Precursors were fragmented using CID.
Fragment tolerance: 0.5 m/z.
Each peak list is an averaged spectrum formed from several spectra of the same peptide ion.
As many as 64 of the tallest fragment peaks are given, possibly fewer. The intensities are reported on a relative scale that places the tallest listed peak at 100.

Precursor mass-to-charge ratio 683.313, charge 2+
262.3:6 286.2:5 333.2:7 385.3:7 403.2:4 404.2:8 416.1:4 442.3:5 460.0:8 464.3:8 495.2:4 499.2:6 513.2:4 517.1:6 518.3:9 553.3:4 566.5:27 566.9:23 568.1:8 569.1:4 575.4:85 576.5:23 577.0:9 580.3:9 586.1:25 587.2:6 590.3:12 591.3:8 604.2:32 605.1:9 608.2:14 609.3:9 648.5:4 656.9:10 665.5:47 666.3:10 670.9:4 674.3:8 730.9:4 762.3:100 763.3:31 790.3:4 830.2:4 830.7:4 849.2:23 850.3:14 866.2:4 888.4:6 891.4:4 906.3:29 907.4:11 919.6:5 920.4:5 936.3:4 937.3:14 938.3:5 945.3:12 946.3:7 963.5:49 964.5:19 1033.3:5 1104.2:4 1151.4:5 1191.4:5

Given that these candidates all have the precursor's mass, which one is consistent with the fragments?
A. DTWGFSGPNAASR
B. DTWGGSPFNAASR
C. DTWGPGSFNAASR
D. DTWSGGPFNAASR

Candidate B. Ion matches (b and y): 12 for A, 17 for B, 13 for C and 13 for D.

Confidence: 0.99
Assignments:
262.3	y2
333.2	y3
385.3	b3-H2O
403.2	b3
404.2	y4
442.3	b4-H2O
460.0	b4
499.2	b5-H2O
517.1	b5
518.3	y5
575.4	y11++
586.1	b6-H2O
587.2	b6-H2O iso1
604.2	b6
605.1	b6 iso1
665.5	y6
674.3	precursor-H2O++
762.3	y7
763.3	y7 iso1
830.2	b8-H2O
849.2	y8
850.3	y8 iso1
888.4	y9-H2O
906.3	y9
907.4	y9 iso1
945.3	b9-NH3
946.3	b9-NH3 iso1
963.5	y10
964.5	y10 iso1
1033.3	b10
1191.4	b12